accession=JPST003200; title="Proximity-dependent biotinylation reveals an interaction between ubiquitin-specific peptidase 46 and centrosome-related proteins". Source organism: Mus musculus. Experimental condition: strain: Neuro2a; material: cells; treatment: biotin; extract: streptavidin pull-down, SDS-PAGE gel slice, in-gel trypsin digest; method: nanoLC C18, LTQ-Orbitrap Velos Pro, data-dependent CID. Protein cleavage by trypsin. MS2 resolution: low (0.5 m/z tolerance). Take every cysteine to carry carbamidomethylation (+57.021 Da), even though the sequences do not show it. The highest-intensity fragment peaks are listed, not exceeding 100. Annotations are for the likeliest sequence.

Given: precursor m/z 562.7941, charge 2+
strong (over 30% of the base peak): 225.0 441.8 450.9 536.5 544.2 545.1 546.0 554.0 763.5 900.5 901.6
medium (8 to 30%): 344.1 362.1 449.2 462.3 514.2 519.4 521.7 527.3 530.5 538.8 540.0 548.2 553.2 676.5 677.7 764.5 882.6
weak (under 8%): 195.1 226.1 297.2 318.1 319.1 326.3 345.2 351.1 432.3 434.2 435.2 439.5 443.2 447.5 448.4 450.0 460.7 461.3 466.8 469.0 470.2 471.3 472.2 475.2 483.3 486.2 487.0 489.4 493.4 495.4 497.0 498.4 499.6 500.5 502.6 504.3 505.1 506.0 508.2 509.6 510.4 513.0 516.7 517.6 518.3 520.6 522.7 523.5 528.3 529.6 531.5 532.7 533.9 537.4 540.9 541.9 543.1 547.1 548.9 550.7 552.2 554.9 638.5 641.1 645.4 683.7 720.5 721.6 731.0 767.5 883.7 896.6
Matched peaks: 225.0 (b2), 344.1 (b3-H2O), 362.1 (b3), 449.2 (b4), 450.0 (b4 isotope), 450.9 (y8^2), 462.3 (y4), 519.4 (y9^2), 544.2 (b5-H2O), 554.0 (precursor-H2O^2), 645.4 (b6-H2O), 676.5 (y6), 763.5 (y7), 764.5 (y7 isotope), 900.5 (y8), 901.6 (y8 isotope)
Putative peptide: SHHSLTSSLR
Posterior probability: 95%
Other possibilities: none
Modified residues: none; Molecular formula: C46H77N17O16; Intensity explained: 45%; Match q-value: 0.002; Protein match: Segment polarity protein dishevelled homolog DVL-3 (Dvl3, Q61062); Protein positions: 636-645